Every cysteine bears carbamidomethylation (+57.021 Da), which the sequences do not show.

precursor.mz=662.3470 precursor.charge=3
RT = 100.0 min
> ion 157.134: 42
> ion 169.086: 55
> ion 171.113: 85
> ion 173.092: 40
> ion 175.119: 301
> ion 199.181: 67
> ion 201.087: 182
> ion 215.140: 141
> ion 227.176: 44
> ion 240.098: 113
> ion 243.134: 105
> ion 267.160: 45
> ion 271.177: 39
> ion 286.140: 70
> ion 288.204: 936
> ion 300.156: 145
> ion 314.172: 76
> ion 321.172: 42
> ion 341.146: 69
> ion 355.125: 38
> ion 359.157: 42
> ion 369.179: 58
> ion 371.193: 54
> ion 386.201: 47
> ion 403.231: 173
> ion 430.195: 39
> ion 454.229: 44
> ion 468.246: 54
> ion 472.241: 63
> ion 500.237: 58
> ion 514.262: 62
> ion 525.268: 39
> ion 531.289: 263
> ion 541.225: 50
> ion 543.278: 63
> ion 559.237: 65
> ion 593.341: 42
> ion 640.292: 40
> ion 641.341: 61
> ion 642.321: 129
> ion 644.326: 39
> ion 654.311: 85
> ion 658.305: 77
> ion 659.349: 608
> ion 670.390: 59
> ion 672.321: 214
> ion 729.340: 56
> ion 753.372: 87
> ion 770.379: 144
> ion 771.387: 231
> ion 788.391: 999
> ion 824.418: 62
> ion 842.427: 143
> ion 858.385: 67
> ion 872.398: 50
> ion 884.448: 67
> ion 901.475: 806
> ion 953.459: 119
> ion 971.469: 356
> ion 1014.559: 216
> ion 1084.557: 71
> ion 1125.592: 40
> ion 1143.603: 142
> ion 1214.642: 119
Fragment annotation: 175.119: y1 | 288.204: y2 | 403.231: y3 | 531.289: y4 | 659.349: y5 | 788.391: y6 | 901.475: y7 | 1014.559: y8 | 1143.603: y9 | 1214.642: y10 | 171.113: b2 | 286.140: b3 | 472.241: b5 | 543.278: b6 | 672.321: b7 | 771.387: b8 | 842.427: b9 | 971.469: b10 | 1084.557: b11 | 271.177: y2-NH3 | 386.201: y3-NH3 | 514.262: y4-NH3 | 641.341: y5-H2O | 642.321: y5-NH3 | 321.172: y5-H2O++ | 770.379: y6-H2O | 884.448: y7-NH3 | 1125.592: y9-H2O | 454.229: b5-H2O | 525.268: b6-H2O | 654.311: b7-H2O | 753.372: b8-H2O | 824.418: b9-H2O | 953.459: b10-H2O | 644.326: a7 | 173.092: int. AE-CO | 199.181: int. IL-CO | 201.087: int. AE | 215.140: int. EI-CO | 227.176: int. IL | 243.134: int. EI | 300.156: int. VAE | 314.172: int. AEI | 359.157: int. GDSV | 371.193: int. LEQ
Ranked matches: {"IGDSVAEVAEILEQQDIR": "confident, 99%"}
Molecular formula: C84H141N23O32
Monoisotopic mass: 1984.0113 Da
Precursor mass error: +4.0 ppm
Intensity explained: 88%
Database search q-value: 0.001
Precursor neutral mass: 1984.019 Da

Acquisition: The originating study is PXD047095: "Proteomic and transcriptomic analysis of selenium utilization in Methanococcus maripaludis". The sample material stems from Methanococcus maripaludis. The study asks which genes and proteins of the methanogenic archaeon Methanococcus maripaludis respond to selenium supply. Five replicate cultures grown with selenite (culture 0) were serially passaged eight times in selenium-free medium (cultures 1 to 8), and the proteome and transcriptome of selenium-adequate and selenium-depleted cells were compared. Selenium sources and putative transporter mutants were further tested with a reporter strain. Sample conditions: strain: JJ (DSM 2067); genome: CP026606; material: cells; medium: McSe medium. Protease used: trypsin. Tandem mass spectra were obtained on Q Exactive by means of HCD fragmentation.